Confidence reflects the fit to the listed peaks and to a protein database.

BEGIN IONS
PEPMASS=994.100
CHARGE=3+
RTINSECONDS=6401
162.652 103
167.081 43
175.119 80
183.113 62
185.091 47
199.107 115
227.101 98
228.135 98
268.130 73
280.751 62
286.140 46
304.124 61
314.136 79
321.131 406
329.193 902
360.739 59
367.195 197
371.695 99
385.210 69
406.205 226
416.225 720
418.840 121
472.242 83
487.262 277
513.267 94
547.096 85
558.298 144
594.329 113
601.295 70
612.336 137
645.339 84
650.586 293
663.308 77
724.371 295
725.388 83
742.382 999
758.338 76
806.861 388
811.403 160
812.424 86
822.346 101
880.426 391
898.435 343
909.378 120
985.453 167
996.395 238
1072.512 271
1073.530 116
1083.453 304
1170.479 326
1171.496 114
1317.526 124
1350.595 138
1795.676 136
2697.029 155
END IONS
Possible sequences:
1) GAVPTSVSFGSTGDSPESFSSSS(+79.97)PSAASPGR [0.99]
Elemental formula: C121H187N34O52P; Calculated monoisotopic mass: 2979.2771 Da; Matched intensity: 65%; Bonds covered: 14 of 30; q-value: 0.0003; Residues the ladder does not order: G1-V3, P4-S6, S8-S18, P29-G30
Annotated peaks: y8 (742.382) | y3 (329.193) | y4 (416.225) | y10-H3PO4 (898.435) | y12 (1170.479) | y11 (1083.453) | y8-H2O (724.371) | y5 (487.262) | y12-H3PO4 (1072.512) | y9-H3PO4 2+ (406.205) | y9-H3PO4 (811.403) | y6 (558.298) | b7 (612.336) | y13 (1317.526) | y9 (909.378) | b12-H2O (1073.530) | int. PT (199.107) | b7-H2O (594.329) | y8 2+ (371.695) | b3 (228.135) | int. PE (227.101) | b6 (513.267) | y7 (645.339) | int. PTSVS (472.242) | y1 (175.119) | int. SPE (314.136) | int. PTS-H2O (268.130) | int. VPTS (385.210) | int. SP (185.091) | int. PTS (286.140) | int. SP-H2O (167.081)

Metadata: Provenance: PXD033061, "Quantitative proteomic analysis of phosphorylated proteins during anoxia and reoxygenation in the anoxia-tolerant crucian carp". The sample was sourced from Carassius carassius. Brain tissue lysed, acetone-precipitated, reduced, alkylated and trypsin-digested; phosphopeptides enriched on TiO2; nano-LC C18 50 cm, 180 min gradient; Q Exactive data-dependent top-10 HCD, label-free quantitation. Experimental condition: material: brain; extract: phosphopeptides (TiO2 enrichment). Digest: trypsin. Which instrument? Q Exactive.